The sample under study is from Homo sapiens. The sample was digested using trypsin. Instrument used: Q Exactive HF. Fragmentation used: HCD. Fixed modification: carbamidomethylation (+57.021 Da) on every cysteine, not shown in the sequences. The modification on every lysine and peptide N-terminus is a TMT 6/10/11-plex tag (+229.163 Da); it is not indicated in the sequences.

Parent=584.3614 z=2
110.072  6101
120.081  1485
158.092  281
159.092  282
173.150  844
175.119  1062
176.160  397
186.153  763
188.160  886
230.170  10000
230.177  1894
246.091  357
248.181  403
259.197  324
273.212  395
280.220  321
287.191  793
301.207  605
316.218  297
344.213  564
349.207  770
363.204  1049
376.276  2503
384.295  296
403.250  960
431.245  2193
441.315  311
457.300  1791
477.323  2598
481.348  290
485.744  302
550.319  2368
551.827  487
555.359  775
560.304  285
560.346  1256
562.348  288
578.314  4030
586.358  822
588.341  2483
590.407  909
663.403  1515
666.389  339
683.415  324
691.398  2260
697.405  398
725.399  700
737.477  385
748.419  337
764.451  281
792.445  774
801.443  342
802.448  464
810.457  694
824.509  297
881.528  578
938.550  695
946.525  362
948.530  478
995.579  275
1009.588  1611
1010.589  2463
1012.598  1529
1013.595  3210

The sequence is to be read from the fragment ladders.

At charge 2+, a precursor m/z of 584.3614 gives a neutral mass of 1166.708 Da.

Series: y; read from: C-terminus; start: water plus a proton (19.018):
y1 376.276: +357.258 = K(+229.16)
y2 477.323: +101.047 = T
y3 590.407: +113.084 = L/I
y4 737.477: +147.070 = F
y5 824.509: +87.032 = S
y6 881.528: +57.019 = G
From the last y ion to the intact peptide (MH+): 286.19 = G with the terminal +229.16

b ladder, starting at 1.007 for a proton, read from the N-terminus:
b1 287.191: +286.184 = G with the terminal +229.16
b2 344.213: +57.022 = G
b3 431.245: +87.032 = S
b4 578.314: +147.069 = F
b5 691.398: +113.084 = L/I
b6 792.445: +101.047 = T
From: last b ion; to: whole peptide (MH+ - H2O); difference: 357.26 = K(+229.16)

The matching sequence is GGSFITK, which has a calculated mass of 1166.707 Da. The masses do not tell L from I, so that choice is not read from the ladders.

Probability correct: 99%
Ions assigned:
y1 +K	376.276
y2 +T	477.323
y3 +I	590.407
y4 +F	737.477
y5 +S	824.509
y6 +G	881.528
b1 +G	287.191
b2 +G	344.213
b3 +S	431.245
b4 +F	578.314
b5 +I	691.398
b6 +T	792.445
b4-H2O	560.304
a1	259.197
a2	316.218
a3	403.250
a4	550.319
a5	663.403
a6	764.451
imm(F)	120.081
cleaved tag	230.170